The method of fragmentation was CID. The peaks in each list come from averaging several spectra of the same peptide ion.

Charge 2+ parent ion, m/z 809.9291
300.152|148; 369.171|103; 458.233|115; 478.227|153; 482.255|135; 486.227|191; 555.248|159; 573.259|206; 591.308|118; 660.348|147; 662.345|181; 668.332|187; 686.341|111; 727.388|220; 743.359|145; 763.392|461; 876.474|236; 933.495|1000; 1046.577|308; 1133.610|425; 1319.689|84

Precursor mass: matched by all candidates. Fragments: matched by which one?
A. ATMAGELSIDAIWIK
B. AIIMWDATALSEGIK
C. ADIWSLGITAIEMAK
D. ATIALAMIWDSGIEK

C, ADIWSLGITAIEMAK. Totals of matched b and y ions: 0 for A, 0 for B, 15 for C and 0 for D.

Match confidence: 99%
Fragment matches: b3 at 300.152; a4 at 458.233; y4 at 478.227; b4 at 486.227; b5-18 at 555.248; b5 at 573.259; y5 at 591.308; y12(2+) at 660.348; y6 at 662.345; b6-18 at 668.332; b6 at 686.341; b7 at 743.359; y7 at 763.392; y8 at 876.474; y9 at 933.495; y10 at 1046.577; y11 at 1133.610; y12 at 1319.689